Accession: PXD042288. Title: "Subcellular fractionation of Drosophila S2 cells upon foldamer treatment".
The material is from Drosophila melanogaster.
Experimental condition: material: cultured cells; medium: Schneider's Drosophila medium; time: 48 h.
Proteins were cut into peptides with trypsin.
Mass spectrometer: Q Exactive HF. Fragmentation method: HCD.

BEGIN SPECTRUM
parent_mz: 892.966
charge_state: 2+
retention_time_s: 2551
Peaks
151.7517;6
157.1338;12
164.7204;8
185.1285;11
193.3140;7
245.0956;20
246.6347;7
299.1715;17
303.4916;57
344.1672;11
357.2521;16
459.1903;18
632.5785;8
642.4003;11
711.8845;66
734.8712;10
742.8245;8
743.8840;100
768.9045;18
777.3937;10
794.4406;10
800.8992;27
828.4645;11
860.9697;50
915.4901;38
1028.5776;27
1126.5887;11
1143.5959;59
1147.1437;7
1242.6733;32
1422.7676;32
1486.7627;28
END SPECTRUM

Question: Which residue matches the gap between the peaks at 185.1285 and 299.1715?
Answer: Observed 114.0430, residue mass 114.0429, matched to asparagine (N).

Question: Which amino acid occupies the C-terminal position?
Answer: Lysine [K].

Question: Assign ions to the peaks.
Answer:
743.8840	y13 2+
711.8845	y13-CH4SO 2+
1143.5959	y10
860.9697	precursor-CH4SO 2+
915.4901	y8
1422.7676	y13-CH4SO
1242.6733	y11
1486.7627	y13
1028.5776	y9
800.8992	y14 2+
245.0956	int(PM(+15.99))
768.9045	y14-CH4SO 2+
459.1903	int(PM(+15.99)VD)
299.1715	b3
357.2521	y3
157.1338	a2
828.4645	y7
344.1672	int(PM(+15.99)V)
1126.5887	y10-NH3
185.1285	b2
642.4003	y5
734.8712	y13-H2O 2+

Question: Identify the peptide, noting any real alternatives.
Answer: ALNPM(+15.99)VDISADREPLK - almost certain

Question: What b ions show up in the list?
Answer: b2 and b3.

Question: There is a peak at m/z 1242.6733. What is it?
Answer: You are looking at y11 at m/z 1242.6733, which corresponds to the last 11 residues (VDISADREPLK), charge 1+.

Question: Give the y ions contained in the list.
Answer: y3, y5, y7, y8, y9, y10, y11, y13 and y14.